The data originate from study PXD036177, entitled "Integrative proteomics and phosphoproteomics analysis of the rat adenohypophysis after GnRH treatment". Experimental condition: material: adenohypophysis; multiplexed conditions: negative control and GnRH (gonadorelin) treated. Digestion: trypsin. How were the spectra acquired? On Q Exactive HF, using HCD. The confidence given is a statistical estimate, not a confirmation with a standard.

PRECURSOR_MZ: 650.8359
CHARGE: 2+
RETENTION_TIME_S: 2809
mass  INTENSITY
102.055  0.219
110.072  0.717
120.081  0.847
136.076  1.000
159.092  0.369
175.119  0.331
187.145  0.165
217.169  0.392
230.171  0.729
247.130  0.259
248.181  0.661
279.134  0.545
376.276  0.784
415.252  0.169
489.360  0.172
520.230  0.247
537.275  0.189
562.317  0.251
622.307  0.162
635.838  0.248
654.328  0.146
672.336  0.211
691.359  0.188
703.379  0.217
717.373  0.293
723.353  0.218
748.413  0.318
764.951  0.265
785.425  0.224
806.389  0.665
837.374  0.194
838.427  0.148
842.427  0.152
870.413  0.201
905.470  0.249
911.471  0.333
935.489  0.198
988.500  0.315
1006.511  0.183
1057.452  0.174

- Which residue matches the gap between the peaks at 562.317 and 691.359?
  Measured gap 129.042 versus residue mass 129.043: a match to glutamate (E).

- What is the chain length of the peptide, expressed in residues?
  9 residues in total.

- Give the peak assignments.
  102.055 = imm. E, 120.081 = imm. F, 136.076 = imm. Y, 230.171 = whole tag, 415.252 = b2, 562.317 = b3, 691.359 = b4, 806.389 = b5, 905.470 = b6, 988.500 = b7-H2O, 1006.511 = b7

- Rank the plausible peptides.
  [TMT6plex]-GQFEDVTLY (near certain)

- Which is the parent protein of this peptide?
  Ceruloplasmin (Cp, P13635), residues 714 to 722.

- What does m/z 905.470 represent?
  The peak at m/z 905.470 belongs to b6, i.e. the first 6 residues (GQFEDV), charge 1+.

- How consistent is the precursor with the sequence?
  The error is +1.7 ppm relative to the theoretical m/z of 650.8348.

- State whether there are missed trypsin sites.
  No site was missed.